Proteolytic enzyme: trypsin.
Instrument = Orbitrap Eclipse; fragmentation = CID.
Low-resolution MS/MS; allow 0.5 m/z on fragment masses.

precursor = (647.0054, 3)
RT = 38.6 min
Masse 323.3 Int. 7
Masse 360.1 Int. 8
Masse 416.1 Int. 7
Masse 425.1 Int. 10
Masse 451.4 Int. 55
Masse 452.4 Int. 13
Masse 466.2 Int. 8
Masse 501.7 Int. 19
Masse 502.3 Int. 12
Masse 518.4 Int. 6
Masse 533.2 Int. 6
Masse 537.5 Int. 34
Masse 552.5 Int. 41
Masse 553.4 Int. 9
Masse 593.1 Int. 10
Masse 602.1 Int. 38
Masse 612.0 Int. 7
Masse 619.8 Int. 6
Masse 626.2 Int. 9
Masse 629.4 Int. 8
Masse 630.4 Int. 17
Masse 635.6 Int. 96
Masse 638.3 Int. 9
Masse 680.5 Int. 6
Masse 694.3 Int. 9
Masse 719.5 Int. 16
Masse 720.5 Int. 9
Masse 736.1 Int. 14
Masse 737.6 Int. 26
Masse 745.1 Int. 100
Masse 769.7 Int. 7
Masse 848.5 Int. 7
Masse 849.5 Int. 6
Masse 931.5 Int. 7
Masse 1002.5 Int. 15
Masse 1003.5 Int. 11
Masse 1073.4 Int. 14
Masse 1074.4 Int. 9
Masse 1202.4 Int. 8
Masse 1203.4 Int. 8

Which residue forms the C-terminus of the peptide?
Lysine (K)

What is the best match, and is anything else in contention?
[TMTpro]-NGGPGEDAAEGQTK[TMTpro]
Conf.: 99%
Not ruled out: -

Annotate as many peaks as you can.
- b13(2+), 745.1
- y1, 451.4
- y2, 552.5
- b10(2+), 602.1
- b9(2+), 537.5
- y4, 737.6
- b8(2+), 501.7
- b4 or b11(2+), 630.4
- y4-18, 719.5
- b8, 1002.5
- b9, 1073.4
- b13-18(2+), 736.1
- y1 iso1, 452.4
- b8 iso1, 1003.5
- b10-18(2+), 593.1
- b9 iso1, 1074.4
- y4-18 iso1, 720.5
- b12(2+), 694.3
- y2 iso1, 553.4
- b7(2+), 466.2
- b10, 1202.4
- b7, 931.5
- y5-18, 848.5
- y3, 680.5
- b3, 533.2